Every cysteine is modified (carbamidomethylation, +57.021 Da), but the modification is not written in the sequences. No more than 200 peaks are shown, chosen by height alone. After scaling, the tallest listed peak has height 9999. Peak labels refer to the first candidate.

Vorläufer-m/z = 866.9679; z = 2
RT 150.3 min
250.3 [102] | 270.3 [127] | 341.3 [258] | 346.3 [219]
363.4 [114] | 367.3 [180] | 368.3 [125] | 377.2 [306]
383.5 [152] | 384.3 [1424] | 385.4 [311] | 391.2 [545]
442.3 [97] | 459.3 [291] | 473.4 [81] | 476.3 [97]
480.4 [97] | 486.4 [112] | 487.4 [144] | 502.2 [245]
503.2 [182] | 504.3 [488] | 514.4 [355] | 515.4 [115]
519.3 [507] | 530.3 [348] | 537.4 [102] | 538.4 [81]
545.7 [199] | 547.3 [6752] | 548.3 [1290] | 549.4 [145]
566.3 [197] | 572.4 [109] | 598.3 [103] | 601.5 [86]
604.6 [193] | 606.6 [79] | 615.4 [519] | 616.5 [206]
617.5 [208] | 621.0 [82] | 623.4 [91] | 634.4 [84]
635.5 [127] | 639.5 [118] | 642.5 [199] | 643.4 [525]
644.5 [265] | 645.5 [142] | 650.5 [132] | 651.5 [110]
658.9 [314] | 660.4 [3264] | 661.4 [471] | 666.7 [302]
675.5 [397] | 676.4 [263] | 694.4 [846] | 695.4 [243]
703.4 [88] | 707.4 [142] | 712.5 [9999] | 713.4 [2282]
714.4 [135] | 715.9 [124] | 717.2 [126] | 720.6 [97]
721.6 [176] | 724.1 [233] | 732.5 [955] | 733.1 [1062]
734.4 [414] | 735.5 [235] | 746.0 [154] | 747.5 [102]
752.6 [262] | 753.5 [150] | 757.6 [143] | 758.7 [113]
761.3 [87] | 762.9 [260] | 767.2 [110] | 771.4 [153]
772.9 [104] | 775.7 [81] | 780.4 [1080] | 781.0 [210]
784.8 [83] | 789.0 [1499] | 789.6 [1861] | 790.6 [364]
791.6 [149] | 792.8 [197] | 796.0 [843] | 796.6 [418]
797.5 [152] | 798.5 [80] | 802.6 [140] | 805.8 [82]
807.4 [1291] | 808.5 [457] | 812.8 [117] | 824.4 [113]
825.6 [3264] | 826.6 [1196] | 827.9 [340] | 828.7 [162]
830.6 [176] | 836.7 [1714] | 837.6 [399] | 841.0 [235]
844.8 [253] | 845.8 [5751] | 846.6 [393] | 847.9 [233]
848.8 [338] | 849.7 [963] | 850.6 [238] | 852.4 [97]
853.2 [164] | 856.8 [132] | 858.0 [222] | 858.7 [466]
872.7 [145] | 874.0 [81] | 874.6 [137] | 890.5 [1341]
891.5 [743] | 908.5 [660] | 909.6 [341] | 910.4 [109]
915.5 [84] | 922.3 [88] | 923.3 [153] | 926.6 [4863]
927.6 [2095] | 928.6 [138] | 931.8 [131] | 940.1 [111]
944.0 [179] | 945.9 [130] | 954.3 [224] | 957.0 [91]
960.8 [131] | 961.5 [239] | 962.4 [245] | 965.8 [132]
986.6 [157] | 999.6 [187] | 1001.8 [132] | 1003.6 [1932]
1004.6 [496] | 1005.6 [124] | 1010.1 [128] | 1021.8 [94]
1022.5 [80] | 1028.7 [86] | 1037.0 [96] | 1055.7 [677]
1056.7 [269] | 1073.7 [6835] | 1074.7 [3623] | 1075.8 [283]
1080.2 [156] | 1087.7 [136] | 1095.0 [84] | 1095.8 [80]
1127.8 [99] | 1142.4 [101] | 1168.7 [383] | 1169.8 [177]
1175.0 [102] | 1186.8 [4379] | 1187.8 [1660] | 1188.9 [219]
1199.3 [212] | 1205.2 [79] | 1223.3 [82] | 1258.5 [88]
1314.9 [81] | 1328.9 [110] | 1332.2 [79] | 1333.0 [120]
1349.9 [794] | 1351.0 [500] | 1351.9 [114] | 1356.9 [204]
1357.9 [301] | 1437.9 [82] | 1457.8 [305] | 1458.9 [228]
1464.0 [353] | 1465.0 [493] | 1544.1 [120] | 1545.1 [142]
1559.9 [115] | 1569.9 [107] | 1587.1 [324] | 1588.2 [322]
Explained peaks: 377.2: y3 +TEK, 514.4: y4 +H, 615.4: y5 +T, 712.5: y6 +P, 825.6: y7 +L, 926.6: y8 +T, 1073.7: y9 +F, 1186.8: y10 +L, 1349.9: y11 +Y, 675.5: y11++, 1464.0: y12 +N, 732.5: y12++, 789.0: y13++ +L, 384.3: b3 +[Carbamyl]-LLN, 547.3: b4 +Y, 660.4: b5 +L, 807.4: b6 +F, 1356.9: b11, 1457.8: b12 +T, 694.4: y6-H2O, 1055.7: y9-H2O, 1168.7: y10-H2O, 530.3: b4-NH3, 643.4: b5-NH3, 890.5: b7-H2O, 1003.6: b8-H2O, 858.0: parent-H2O++, 385.4: b3 M+1, 515.4: y4 M+1, 548.3: b4 M+1, 616.5: y5 M+1, 644.5: b5-NH3 M+1, 661.4: b5 M+1, 713.4: y6 M+1, 826.6: y7 M+1, 927.6: y8 M+1, 1074.7: y9 M+1, 1169.8: y10-H2O M+1, 1187.8: y10 M+1, 1351.0: y11 M+1, 1458.9: b12 M+1
Match: [Carbamyl]-LLNYLFTLPTHTEK, probability 0.85
Mods: carbamylation on the N-terminus
Chemical formula: C81H125N19O23
Calculated mass: 1731.9196 Da
Explained intensity: 62%
From protein: Uncharacterized protein YydD (yydD, Q45598)
Observed mass: 1731.921 Da
Residues whose order the peaks leave open: E13-K14

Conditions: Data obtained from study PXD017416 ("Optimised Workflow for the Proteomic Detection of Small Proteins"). Species: Bacillus subtilis subsp. subtilis str. 168. The sample was digested using trypsin. Fragmentation mode: CID. Fragment tolerance: 0.5 m/z.